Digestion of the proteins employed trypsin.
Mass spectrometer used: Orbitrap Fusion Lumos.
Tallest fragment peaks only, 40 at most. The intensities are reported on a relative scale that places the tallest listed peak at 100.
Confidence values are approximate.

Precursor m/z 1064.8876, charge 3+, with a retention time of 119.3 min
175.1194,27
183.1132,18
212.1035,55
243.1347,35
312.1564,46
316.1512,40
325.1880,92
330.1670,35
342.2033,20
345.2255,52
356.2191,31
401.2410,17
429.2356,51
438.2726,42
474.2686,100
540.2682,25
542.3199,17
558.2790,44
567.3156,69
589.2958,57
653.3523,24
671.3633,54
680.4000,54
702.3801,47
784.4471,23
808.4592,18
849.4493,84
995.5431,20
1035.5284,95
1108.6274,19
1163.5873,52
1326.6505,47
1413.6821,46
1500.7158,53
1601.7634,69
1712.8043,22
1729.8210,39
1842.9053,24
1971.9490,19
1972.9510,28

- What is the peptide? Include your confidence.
  ISEVLELPNLIEIQTSSYQWFLDEGLR
Confidence: confident

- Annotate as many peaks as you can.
  y1 (175.1194); b2-H2O (183.1132); PN internal (212.1035); LE internal (243.1347); b3-H2O (312.1564); SEV internal (316.1512); LPN internal (325.1880); b3 (330.1670); EVL internal (342.2033); y3 (345.2255); LEL internal (356.2191); a4 (401.2410); b4 (429.2356); LPNL internal (438.2726); y4 (474.2686); b5 (542.3199); PNLIE internal (567.3156); y5 (589.2958); b6-H2O (653.3523); b6 (671.3633); PNLIEI internal (680.4000); y6 (702.3801); b7 (784.4471); y7 (849.4493); b9 (995.5431); y8 (1035.5284); b10 (1108.6274); y9 (1163.5873); y10 (1326.6505); y11 (1413.6821); y12 (1500.7158); y13 (1601.7634); y14-NH3 (1712.8043); y14 (1729.8210); y15 (1842.9053); y16 (1971.9490); y16 isotope (1972.9510)